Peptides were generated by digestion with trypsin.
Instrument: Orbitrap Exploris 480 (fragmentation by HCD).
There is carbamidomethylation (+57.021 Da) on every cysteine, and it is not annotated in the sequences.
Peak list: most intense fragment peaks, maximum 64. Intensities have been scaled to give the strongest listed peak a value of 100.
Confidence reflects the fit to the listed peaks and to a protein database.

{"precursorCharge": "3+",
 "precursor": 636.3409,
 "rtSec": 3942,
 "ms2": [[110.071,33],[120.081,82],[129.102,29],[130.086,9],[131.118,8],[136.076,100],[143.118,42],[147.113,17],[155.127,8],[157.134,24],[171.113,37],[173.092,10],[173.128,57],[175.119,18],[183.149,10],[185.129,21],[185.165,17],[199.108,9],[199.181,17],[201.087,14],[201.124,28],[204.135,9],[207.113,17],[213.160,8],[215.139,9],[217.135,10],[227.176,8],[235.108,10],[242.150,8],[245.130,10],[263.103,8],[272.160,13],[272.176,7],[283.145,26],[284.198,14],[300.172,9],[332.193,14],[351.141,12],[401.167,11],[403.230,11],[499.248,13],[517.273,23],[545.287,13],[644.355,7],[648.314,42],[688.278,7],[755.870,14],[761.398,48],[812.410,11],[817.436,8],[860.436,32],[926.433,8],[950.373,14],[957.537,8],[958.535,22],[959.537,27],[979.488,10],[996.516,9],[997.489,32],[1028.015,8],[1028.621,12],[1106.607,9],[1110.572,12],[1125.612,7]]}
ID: AVLLGDDIIHSEVPCLR (firm, 99%)
Precursor error: +1.4 ppm
Neutral mass: 1906.001 Da
Peak assignments:
| m/z | ion |
|---|---|
| 143.118 | a2 |
| 171.113 | b2 |
| 110.071 | immonium H |
| 860.436 | y7 |
| 997.489 | y8 |
| 175.119 | y1 |
| 284.198 | b3 |
| 755.870 | y13++ |
| 545.287 | y4 |
| 499.248 | y8++ |
| 1110.572 | y9 |
| 812.410 | y14++ |
| 401.167 | internal LGDD |
| 644.355 | y5 |